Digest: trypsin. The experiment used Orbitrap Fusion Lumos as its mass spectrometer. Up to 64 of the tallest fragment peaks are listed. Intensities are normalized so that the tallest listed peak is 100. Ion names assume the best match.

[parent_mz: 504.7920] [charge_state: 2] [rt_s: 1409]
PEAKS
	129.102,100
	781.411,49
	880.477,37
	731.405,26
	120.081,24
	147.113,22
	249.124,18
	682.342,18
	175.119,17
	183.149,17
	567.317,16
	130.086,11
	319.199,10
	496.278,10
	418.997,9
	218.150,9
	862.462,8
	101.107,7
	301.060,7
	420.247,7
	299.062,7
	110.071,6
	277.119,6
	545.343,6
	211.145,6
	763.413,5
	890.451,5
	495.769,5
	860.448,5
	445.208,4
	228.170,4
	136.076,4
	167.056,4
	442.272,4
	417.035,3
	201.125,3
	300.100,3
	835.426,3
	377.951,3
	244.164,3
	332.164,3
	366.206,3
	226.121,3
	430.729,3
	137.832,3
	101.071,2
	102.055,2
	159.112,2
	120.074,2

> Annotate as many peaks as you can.
129.102 is y1-H2O+ | 781.411 is y7+ | 880.477 is y8+ | 120.081 is immonium F | 147.113 is y1+ | 249.124 is internal FT | 682.342 is y6+ | 567.317 is y5+ | 130.086 is y1-NH3+ | 319.199 is y3+ | 496.278 is precursor-NH3++ | 218.150 is y2+ | 862.462 is b8+ | 101.107 is a1+ | 420.247 is y4+ | 211.145 is b2-NH3+ | 228.170 is b2+ | 442.272 is b4+ | 201.125 is y2-NH3+

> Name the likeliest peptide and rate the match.
KVVDFTTAK 0.99

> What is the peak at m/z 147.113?
The ion observed at m/z 147.113 is y1+. It represents the last residue (K), charge 1+.